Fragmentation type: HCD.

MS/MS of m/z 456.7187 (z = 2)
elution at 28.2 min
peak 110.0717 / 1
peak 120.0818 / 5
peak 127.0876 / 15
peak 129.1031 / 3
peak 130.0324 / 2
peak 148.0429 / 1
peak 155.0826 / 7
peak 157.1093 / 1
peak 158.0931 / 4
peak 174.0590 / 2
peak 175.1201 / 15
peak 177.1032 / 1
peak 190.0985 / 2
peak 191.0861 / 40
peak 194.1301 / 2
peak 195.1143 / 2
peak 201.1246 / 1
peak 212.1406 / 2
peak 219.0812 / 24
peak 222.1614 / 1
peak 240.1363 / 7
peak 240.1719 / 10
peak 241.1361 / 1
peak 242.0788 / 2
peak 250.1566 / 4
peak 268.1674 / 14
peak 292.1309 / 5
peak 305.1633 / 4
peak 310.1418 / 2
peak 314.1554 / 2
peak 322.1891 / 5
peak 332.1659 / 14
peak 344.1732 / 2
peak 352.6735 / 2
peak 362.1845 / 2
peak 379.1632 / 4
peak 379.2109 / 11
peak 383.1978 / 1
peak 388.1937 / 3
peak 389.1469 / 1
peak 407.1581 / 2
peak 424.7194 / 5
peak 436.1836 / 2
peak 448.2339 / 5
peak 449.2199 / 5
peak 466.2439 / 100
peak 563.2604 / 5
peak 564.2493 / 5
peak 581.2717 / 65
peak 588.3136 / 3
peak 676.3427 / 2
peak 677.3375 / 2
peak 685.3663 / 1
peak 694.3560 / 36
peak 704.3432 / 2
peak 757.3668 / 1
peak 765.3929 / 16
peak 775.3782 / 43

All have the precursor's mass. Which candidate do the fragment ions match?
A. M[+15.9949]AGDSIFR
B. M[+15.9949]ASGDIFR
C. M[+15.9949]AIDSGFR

C. The matched b and y ions number 6 for A, 6 for B and 10 for C.

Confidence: 99%
Ions assigned: 175.1201 y1 | 322.1891 y2 | 379.2109 y3 | 466.2439 y4 | 581.2717 y5 | 694.3560 y6 | 765.3929 y7 | 383.1978 y7++ | 219.0812 b2 | 332.1659 b3 | 157.1093 y1-H2O | 158.0931 y1-NH3 | 305.1633 y2-NH3 | 362.1845 y3-NH3 | 448.2339 y4-H2O | 449.2199 y4-NH3 | 563.2604 y5-H2O | 564.2493 y5-NH3 | 676.3427 y6-H2O | 155.0826 b2-CH4SO | 268.1674 b3-CH4SO | 314.1554 b3-H2O | 191.0861 a2 | 424.7194 precursor-CH4SO++ | 292.1309 int(SGF) | 407.1581 int(DSGF) | 120.0818 immonium F